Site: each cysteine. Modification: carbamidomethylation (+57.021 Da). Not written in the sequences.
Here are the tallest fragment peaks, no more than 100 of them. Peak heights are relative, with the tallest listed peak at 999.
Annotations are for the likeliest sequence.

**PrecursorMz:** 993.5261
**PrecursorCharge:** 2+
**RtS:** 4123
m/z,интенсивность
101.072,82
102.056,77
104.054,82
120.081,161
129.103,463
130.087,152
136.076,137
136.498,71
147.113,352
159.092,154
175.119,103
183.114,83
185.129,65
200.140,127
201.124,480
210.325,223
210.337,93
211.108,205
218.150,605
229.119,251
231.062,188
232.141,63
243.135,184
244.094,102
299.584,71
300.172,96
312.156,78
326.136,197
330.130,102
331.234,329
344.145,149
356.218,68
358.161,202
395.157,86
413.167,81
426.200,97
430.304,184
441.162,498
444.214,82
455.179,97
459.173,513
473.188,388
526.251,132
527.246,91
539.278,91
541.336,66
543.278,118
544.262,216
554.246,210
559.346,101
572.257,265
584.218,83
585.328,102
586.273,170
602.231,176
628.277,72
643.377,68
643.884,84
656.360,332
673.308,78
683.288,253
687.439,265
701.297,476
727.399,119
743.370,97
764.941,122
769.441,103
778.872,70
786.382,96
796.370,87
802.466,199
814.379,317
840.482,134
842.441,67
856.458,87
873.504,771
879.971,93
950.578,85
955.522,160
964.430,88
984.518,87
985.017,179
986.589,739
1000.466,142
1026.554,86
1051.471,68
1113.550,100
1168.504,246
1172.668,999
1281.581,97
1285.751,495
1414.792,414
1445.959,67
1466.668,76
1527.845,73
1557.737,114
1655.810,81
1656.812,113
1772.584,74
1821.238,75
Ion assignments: 147.113 is y1 | 218.150 is y2 | 331.234 is y3 | 430.304 is y4 | 559.346 is y5 | 687.439 is y6 | 802.466 is y7 | 873.504 is y8 | 986.589 is y9 | 1172.668 is y10 | 1285.751 is y11 | 643.377 is y11++ | 1414.792 is y12 | 229.119 is b2 | 344.145 is b3 | 459.173 is b4 | 572.257 is b5 | 701.297 is b6 | 814.379 is b7 | 1000.466 is b8 | 1113.550 is b9 | 778.872 is b13++ | 1655.810 is b14 | 129.103 is y1-H2O | 130.087 is y1-NH3 | 200.140 is y2-H2O | 541.336 is y5-H2O | 211.108 is b2-H2O | 326.136 is b3-H2O | 441.162 is b4-H2O | 554.246 is b5-H2O | 683.288 is b6-H2O | 796.370 is b7-H2O | 102.056 is a1 | 201.124 is a2 | 544.262 is a5 | 673.308 is a6 | 984.518 is precursor-H2O++ | 985.017 is precursor-NH3++ | 185.129 is internal IA | 231.062 is internal DD | 243.135 is internal LE | 300.172 is internal LW | 330.130 is internal VDD | 356.218 is internal LEL | 358.161 is internal DLE | 473.188 is internal DDLE | 159.092 is imm. W | 643.884 is y11++ 13C | 1656.812 is b14 13C
Match: EVDDLELWIADKEVIAK [0.99]
PTMs: none
Chemical formula: C90H144N20O30
Precursor mass error: +1.0 ppm
Matched intensity: 71%
Backbone bonds with an ion: 15 of 16
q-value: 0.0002
Source protein: Spectrin beta chain (LOC116290061, A0A6P8HCV3)
Protein positions: 1751-1767
Observed mass: 1985.038 Da
Order taken from the database: E1-V2

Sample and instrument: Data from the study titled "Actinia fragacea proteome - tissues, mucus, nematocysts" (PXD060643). Taxon: Actinia fragacea. The sample: extract: SDT buffer protein extract, trypsin digest. Digestion of the proteins employed trypsin. Peptides were fragmented with HCD and the spectra were recorded on Q Exactive HF.